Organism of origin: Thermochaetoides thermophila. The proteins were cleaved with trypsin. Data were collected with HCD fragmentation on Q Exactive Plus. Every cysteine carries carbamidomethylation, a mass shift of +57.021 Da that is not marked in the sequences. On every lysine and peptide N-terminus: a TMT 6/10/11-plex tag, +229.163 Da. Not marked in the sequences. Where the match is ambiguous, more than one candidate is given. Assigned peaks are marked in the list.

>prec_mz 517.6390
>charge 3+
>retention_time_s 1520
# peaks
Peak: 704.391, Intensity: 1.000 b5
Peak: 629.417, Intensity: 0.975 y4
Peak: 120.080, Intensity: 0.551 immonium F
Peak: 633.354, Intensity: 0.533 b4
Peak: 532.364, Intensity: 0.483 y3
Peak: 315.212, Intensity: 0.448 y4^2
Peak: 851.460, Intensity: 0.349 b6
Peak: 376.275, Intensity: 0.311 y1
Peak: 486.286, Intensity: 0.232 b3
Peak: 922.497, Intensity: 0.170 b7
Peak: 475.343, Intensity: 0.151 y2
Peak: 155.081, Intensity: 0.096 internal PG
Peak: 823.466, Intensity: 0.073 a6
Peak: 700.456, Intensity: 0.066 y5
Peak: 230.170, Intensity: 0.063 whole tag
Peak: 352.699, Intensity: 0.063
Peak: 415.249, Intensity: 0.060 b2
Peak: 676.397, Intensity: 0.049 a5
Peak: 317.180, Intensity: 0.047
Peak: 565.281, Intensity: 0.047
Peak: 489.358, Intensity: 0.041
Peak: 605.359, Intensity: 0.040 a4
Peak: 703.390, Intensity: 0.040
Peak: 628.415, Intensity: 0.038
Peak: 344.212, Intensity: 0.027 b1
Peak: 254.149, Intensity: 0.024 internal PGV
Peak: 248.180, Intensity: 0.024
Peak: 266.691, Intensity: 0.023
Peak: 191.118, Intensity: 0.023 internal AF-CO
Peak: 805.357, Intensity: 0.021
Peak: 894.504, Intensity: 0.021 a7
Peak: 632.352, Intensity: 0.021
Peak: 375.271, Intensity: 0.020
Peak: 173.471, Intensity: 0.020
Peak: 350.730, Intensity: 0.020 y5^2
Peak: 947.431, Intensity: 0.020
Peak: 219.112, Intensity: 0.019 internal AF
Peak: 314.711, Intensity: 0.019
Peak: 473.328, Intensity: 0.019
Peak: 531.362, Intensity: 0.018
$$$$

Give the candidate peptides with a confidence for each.
NAAFAFAPGVK
ID confidence: 99%
Could also be: n/a

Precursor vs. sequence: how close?
Taking 517.6414 as the calculated m/z, the error equals -4.6 ppm.

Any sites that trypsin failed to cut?
None present.

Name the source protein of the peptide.
Putative very-long-chain protein (CTHT_0040520, G0SA02, Chaetomium thermophilum), residues 806 to 816.